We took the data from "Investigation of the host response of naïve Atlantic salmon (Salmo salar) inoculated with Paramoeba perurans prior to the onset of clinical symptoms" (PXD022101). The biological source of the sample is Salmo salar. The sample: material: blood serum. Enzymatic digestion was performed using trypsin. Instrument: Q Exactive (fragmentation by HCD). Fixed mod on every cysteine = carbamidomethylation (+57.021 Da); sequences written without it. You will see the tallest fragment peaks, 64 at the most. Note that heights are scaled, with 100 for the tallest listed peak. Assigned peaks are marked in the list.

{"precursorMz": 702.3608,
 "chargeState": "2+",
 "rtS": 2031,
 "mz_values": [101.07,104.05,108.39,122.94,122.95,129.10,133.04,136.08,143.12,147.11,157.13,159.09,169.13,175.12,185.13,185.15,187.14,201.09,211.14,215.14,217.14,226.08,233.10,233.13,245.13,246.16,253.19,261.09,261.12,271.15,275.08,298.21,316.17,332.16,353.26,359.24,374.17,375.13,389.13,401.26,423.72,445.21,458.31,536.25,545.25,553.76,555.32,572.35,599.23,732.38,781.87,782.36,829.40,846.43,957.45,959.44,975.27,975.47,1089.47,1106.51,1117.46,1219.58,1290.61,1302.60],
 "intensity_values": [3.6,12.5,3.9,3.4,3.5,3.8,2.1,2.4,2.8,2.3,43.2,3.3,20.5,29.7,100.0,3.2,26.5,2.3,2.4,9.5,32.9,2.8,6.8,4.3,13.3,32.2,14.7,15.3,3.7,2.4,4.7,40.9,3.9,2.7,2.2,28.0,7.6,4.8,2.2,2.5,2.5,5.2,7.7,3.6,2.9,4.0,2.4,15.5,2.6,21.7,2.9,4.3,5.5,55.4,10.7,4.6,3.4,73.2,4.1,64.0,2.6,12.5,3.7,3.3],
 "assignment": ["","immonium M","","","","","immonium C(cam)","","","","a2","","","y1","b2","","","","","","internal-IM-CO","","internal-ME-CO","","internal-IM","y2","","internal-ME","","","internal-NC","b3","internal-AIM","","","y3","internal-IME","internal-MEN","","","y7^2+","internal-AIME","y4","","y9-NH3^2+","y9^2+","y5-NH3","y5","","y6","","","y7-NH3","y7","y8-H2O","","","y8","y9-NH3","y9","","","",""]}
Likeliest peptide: LAIMENCNVLAR
Chance of being right: 99%
Monoisotopic mass: 1402.7061 Da
Mass error: +0.7 ppm
Cleavages seen: 10 of 11
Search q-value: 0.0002
Observed mass: 1402.707 Da
Order taken from the database: L1-A2